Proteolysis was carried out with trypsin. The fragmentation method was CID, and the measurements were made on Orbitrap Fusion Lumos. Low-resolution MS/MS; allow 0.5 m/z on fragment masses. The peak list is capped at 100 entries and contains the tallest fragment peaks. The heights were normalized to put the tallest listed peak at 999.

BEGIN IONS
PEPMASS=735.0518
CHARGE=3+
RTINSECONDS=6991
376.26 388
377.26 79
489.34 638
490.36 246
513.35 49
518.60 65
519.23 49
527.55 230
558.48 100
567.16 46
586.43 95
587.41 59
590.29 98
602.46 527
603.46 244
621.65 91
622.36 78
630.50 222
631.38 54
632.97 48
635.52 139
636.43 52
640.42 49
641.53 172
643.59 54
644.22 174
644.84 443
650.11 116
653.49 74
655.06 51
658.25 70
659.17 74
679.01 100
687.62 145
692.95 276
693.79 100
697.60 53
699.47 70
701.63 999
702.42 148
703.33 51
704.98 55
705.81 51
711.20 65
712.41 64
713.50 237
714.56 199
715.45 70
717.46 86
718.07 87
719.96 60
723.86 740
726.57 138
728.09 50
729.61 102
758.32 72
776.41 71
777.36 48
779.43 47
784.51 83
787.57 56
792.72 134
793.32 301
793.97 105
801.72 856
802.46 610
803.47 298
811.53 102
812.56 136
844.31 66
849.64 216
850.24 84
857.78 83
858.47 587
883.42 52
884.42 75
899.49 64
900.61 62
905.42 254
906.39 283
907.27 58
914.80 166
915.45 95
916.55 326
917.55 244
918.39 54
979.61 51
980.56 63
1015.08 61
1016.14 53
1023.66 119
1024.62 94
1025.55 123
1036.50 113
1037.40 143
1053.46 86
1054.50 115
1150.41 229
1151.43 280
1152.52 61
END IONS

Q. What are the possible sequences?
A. (tmt)-SC(cam)IWEMNHNAEILK(tmt) - 0.99

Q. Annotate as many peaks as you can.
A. 376.26 [y1] | 377.26 [y1 M+1] | 489.34 [y2] | 490.36 [y2 M+1] | 527.55 [y7++] | 590.29 [b3] | 602.46 [y3] | 603.46 [y3 M+1] | 644.22 [b8++] | 650.11 [y9++] | 701.63 [b9++] | 713.50 [y4-H2O] | 776.41 [b4] | 784.51 [y5-H2O] | 801.72 [b11++] | 802.46 [y5] | 803.47 [y5 M+1] | 899.49 [y6-NH3] | 905.42 [b5] | 916.55 [y6] | 917.55 [y6 M+1] | 1036.50 [b6] | 1150.41 [b7]

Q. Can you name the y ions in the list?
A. y1, y2, y3, y5, y6, y7 and y9.